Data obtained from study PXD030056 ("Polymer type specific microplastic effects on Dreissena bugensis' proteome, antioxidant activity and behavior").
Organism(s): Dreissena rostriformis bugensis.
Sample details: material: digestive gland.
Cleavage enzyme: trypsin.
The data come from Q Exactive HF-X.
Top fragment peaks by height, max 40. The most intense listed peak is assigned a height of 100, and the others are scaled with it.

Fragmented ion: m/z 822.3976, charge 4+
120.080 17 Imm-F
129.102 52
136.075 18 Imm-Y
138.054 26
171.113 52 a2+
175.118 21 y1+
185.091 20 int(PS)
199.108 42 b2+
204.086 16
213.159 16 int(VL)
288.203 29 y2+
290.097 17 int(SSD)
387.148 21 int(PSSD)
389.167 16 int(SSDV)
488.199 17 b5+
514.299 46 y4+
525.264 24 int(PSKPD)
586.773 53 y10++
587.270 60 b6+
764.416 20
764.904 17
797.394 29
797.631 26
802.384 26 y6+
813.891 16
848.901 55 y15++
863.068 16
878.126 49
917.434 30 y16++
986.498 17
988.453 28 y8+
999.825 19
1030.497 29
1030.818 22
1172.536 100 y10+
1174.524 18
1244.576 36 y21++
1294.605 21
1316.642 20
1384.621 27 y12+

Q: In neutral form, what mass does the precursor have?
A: Evaluating 4 × (m/z − 1.00728) gives 3285.561 Da.

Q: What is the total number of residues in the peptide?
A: Residue count: 29.

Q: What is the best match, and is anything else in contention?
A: TPSSDVLVFDYTKHPSKPDPSGEC(+57.02)QPELR
Confidence in the match: high

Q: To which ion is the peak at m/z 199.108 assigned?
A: m/z 199.108 is identified as b2+, representing the first 2 residues (TP), charge 1+.